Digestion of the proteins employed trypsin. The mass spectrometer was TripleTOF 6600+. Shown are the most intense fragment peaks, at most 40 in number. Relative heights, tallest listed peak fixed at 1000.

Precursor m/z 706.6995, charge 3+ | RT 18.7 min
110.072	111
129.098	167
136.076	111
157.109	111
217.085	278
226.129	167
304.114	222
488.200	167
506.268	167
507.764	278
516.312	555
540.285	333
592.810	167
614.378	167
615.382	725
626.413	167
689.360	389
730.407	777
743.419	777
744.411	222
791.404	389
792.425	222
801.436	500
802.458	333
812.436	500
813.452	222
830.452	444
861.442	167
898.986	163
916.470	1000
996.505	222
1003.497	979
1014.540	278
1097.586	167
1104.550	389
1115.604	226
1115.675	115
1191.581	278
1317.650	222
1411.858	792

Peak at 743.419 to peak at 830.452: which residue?
The gap is 87.033, which matches serine (S), residue mass 87.032.

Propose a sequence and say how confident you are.
#1 LLHHIESPSTSDADVDLLR, confident

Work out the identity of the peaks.
916.470 -> y8+ | 1003.497 -> y9+ | 730.407 -> y6+ | 743.419 -> b6+ | 615.382 -> y5+ | 516.312 -> y4+ | 801.436 -> y7+ | 812.436 -> b7-H2O+ | 830.452 -> b7+ | 1104.550 -> y10+ | 802.458 -> a7+ | 507.764 -> b9++ | 1014.540 -> b9+ | 1191.581 -> y11+ | 304.114 -> int(TSD) | 1317.650 -> b12+ | 614.378 -> b5+ | 488.200 -> int(PSTSD) | 592.810 -> b11-H2O++ | 1097.586 -> b10-H2O+ | 110.072 -> H immonium | 157.109 -> y1-H2O+

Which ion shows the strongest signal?
That's y8+ at m/z 916.470, in other words the last 8 residues (DADVDLLR), charge 1+.